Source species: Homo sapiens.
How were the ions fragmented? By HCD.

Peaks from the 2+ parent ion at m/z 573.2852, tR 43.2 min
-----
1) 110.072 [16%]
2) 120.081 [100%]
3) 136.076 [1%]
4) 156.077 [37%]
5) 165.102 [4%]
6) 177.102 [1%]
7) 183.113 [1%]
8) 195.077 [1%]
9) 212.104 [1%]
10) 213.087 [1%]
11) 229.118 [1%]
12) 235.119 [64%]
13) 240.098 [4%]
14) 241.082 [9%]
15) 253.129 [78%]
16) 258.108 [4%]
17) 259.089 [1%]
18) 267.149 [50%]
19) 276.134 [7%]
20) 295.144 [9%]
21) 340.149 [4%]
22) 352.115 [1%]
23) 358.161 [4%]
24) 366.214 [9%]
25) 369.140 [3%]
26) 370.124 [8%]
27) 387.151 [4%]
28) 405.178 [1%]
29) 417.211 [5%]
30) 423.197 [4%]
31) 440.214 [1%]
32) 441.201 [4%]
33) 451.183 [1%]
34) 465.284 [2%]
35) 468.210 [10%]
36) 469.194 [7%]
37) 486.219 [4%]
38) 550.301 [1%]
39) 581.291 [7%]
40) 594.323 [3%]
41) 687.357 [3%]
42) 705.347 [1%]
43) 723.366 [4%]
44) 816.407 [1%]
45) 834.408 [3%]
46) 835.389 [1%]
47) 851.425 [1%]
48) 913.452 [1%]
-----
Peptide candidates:
  FFQEEVIPH - 0.99
Modifications: none; Chemical formula: C55H76N12O15; Monoisotopic mass: 1144.5553 Da; Precursor mass error: +0.5 ppm; Intensity explained: 84%; Protein's organism: Homo sapiens; Order not fixed by the main ion series: none
Ion assignments: 156.08 -> y1 | 253.13 -> y2 | 366.21 -> y3 | 465.28 -> y4 | 594.32 -> y5 | 723.37 -> y6 | 851.43 -> y7 | 295.14 -> b2 | 235.12 -> y2-H2O | 417.21 -> y7-H2O²⁺ | 267.15 -> a2 | 229.12 -> int EV | 240.10 -> int QE-H2O | 258.11 -> int QE | 276.13 -> int FQ | 340.15 -> int EEV-H2O | 358.16 -> int EEV | 369.14 -> int QEE-H2O | 387.15 -> int QEE | 405.18 -> int FQE | 486.22 -> int QEEV | 110.07 -> Imm-H | 120.08 -> Imm-F